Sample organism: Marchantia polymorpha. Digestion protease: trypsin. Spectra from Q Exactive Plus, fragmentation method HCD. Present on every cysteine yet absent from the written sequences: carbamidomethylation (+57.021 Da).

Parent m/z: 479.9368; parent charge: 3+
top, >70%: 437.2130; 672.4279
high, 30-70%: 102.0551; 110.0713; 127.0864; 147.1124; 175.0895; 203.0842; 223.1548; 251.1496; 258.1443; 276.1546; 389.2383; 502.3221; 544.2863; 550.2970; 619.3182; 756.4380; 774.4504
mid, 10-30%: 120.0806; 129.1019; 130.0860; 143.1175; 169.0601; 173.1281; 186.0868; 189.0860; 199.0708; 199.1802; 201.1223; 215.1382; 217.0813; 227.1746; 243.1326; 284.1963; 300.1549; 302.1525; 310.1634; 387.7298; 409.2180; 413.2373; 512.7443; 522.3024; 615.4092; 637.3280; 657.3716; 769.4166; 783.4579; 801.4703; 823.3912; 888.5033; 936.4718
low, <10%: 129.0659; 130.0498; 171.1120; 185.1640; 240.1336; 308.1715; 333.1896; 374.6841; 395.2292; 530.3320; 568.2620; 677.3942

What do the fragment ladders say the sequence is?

The precursor m/z of 479.9368 at charge 3+ translates to a neutral mass of 1436.789 Da.

The y ions, taken from the C-terminus, build up from water plus a proton (19.018):
y1 147.1124: +128.0946 = K
y2 276.1546: +129.0422 = E
y3 389.2383: +113.0837 = L/I
y4 502.3221: +113.0838 = L/I
y5 615.4092: +113.0871 = L/I
y6 672.4279: +57.0187 = G
y7 801.4703: +129.0424 = E
y8 888.5033: +87.0330 = S
From: last y ion; to: whole peptide (MH+); difference: 549.29 = an unresolved gap

Take a proton (1.007) as the start and read the b series from the N-terminus:
b2 251.1496: +250.1423 = possibly H + L/I (order not shown)
b3 308.1715: +57.0219 = G
b4 437.2130: +129.0415 = E
b5 550.2970: +113.0840 = L/I
b6 637.3280: +87.0310 = S
b? 823.3912: +186.0632 = possibly W, or A + D, or E + G (order not shown)
b? 936.4718: +113.0806 = L/I

What the steps support is [250.1423 Da]GELSEGLLLEK; they leave the rest open. Mass does not tell L from I, so L stands for either.

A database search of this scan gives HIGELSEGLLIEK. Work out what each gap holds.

HI accounts for the 250.1423 gap (calc. 250.143).
The peptide's calculated mass is 1436.787 Da.

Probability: 99%
Labelled peaks: 102.0551 is E immonium, 110.0713 is H immonium, 129.1019 is y1-H2O, 130.0860 is y1-NH3, 143.1175 is int. IG-CO, 147.1124 is y1, 171.1120 is int. IG, 173.1281 is int. LS-CO, 189.0860 is int. SE-CO, 199.0708 is int. SE-H2O, 199.1802 is int. LL-CO, 201.1223 is int. LS, 215.1382 is int. EL-CO, 217.0813 is int. SE, 223.1548 is a2, 227.1746 is int. LL, 243.1326 is int. EL, 251.1496 is b2, 258.1443 is y2-H2O, 276.1546 is y2, 284.1963 is int. GLL, 300.1549 is int. IGE, 308.1715 is b3, 310.1634 is b6-H2O 2+, 374.6841 is b7-H2O 2+, 389.2383 is y3, 409.2180 is a4, 413.2373 is int. IGEL, 437.2130 is b4, 502.3221 is y4, 522.3024 is a5, 550.2970 is b5, 615.4092 is y5, 619.3182 is b6-H2O, 637.3280 is b6, 672.4279 is y6, 783.4579 is y7-H2O, 801.4703 is y7, 823.3912 is b8, 888.5033 is y8, 936.4718 is b9